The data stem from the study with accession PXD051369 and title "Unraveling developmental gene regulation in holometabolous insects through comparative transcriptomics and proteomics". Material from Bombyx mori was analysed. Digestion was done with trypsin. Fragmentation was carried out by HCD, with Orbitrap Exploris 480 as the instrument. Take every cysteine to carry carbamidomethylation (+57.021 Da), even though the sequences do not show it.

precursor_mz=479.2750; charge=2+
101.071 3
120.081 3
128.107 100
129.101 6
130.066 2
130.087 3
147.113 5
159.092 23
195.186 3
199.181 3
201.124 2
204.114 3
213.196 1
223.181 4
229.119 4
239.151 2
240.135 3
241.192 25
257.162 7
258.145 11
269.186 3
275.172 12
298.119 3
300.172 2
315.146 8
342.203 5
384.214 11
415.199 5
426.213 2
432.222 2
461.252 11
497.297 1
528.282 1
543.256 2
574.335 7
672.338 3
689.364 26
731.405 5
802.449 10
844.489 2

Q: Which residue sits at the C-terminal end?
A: Lysine, i.e. K.

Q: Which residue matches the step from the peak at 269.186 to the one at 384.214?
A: Difference 115.028, in line with aspartate (D) (residue mass 115.027).

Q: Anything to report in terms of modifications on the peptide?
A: Yes, the peptide bears acetylation on the N-terminus.

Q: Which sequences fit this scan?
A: [Acetyl]-LIDLWQK
Probability: 90%
Alternative assignments: none

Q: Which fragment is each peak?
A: 147.113 [y1], 275.172 [y2], 461.252 [y3], 574.335 [y4], 689.364 [y5], 802.449 [y6], 269.186 [b2], 384.214 [b3], 497.297 [b4], 130.087 [y1-NH3], 257.162 [y2-H2O], 258.145 [y2-NH3], 672.338 [y5-NH3], 128.107 [a1], 241.192 [a2], 201.124 [int(ID-CO)], 229.119 [int(ID)], 300.172 [int(LW)], 315.146 [int(WQ)], 342.203 [int(IDL)], 415.199 [int(DLW)], 528.282 [int(IDLW)], 543.256 [int(DLWQ)], 101.071 [imm. Q], 159.092 [imm. W]

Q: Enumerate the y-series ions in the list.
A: y1, y2, y3, y4, y5 and y6.

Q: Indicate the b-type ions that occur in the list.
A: b2, b3 and b4.

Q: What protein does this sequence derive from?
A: ZP domain-containing protein (A0A8R2R2X4), residues 302 to 308 (not unique: other genes encoding it, 9).

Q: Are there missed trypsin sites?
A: Missed cleavages: none.